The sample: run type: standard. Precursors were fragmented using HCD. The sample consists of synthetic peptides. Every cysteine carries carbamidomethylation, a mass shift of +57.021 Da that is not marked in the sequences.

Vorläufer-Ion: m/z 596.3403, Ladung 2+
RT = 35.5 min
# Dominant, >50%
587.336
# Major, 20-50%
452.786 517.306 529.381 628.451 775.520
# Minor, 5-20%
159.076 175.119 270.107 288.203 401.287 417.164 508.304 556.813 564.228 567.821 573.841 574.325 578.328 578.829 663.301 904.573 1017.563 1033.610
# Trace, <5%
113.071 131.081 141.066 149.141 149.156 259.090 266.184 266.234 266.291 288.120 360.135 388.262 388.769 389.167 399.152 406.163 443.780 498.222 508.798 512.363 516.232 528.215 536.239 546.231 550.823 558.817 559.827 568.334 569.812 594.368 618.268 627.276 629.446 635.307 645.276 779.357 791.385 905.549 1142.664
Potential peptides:
- GTEEFVKILR: secure, 99%
Mass error: +0.1 ppm | Intensity explained: 81%
Assigned peaks:
y1 175.119
y2 288.203
y3 401.287
y4 529.381
y5 628.451
y6 775.520
y6 2+ 388.262
y7 904.573
y7 2+ 452.786
y8 1033.610
y8 2+ 517.306
y9 2+ 567.821
b2 159.076
b3 288.120
b4 417.164
b5 564.228
b6 663.301
b7 791.385
b9 1017.563
y4-NH3 512.363
y7-H2O 2+ 443.780
y8-H2O 2+ 508.304
y8-NH3 2+ 508.798
y9-H2O 2+ 558.817
b2-H2O 141.066
b3-H2O 270.107
b4-H2O 399.152
a2 131.081
a4 389.167
a5 536.239
a6 635.307
prec-H2O 2+ 587.336
int EEF 406.163